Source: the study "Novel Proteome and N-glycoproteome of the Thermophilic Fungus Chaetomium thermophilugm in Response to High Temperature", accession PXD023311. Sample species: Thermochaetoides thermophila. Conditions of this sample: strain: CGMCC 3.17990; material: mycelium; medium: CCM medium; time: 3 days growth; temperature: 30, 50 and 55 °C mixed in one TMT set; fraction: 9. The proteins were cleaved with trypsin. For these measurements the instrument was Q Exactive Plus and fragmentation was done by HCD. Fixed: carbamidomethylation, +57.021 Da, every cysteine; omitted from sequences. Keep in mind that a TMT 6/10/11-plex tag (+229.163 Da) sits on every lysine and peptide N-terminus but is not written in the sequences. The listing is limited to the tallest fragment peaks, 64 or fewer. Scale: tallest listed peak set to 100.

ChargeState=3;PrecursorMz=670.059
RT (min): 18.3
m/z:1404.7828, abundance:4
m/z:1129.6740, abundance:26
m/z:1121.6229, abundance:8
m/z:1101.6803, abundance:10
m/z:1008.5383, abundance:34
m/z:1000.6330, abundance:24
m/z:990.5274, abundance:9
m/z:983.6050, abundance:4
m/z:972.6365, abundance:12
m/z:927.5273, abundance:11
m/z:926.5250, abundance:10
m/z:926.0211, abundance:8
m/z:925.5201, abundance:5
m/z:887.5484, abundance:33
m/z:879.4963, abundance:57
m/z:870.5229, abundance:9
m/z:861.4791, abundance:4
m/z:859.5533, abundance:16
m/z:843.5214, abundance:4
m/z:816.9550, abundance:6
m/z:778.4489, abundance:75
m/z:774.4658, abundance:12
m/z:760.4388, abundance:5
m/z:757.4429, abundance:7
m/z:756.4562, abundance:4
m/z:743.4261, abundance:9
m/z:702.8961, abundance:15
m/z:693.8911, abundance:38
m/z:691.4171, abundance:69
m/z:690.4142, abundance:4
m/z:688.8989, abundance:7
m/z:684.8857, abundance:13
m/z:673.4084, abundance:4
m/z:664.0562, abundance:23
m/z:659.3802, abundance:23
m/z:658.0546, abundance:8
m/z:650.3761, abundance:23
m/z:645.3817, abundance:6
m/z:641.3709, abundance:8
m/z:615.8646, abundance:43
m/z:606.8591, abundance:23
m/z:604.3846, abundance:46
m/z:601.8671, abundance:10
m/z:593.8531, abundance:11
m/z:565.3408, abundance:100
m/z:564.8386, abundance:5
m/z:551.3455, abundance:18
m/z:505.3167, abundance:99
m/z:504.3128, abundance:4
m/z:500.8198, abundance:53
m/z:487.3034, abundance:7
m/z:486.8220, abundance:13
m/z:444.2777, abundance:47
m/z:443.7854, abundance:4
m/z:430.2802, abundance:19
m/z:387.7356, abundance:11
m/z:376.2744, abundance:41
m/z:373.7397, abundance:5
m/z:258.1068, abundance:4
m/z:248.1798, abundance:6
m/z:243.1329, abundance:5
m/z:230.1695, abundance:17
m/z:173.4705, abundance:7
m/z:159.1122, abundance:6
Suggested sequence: RVTSTLLETSSVEK
Chance of being right: 99%
Modified residues: only the fixed ones; Molecular formula: C81[13C]8H156N20[15N]2O29; Share of listed intensity explained: 84%; Cleavages seen: 9 of 13; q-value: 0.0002; Precursor neutral mass: 2007.155 Da; Stretches of unproven order: R1-T5
Ion assignments: [(376.2744, "y1"), (505.3167, "y2"), (604.3846, "y3"), (691.4171, "y4"), (778.4489, "y5"), (879.4963, "y6"), (1008.5383, "y7"), (1121.6229, "y8"), (774.4658, "b5"), (387.7356, "b5++"), (887.5484, "b6"), (444.2777, "b6++"), (1000.6330, "b7"), (500.8198, "b7++"), (1129.6740, "b8"), (565.3408, "b8++"), (615.8646, "b9++"), (659.3802, "b10++"), (1404.7828, "b11"), (702.8961, "b11++"), (816.9550, "b13++"), (487.3034, "y2-H2O"), (673.4084, "y4-H2O"), (760.4388, "y5-H2O"), (861.4791, "y6-H2O"), (990.5274, "y7-H2O"), (756.4562, "b5-H2O"), (757.4429, "b5-NH3"), (870.5229, "b6-NH3"), (983.6050, "b7-NH3"), (606.8591, "b9-H2O++"), (650.3761, "b10-H2O++"), (693.8911, "b11-H2O++"), (743.4261, "b12-H2O++"), (859.5533, "a6"), (972.6365, "a7"), (1101.6803, "a8"), (664.0562, "precursor-H2O+++"), (243.1329, "int LE"), (230.1695, "intact tag")]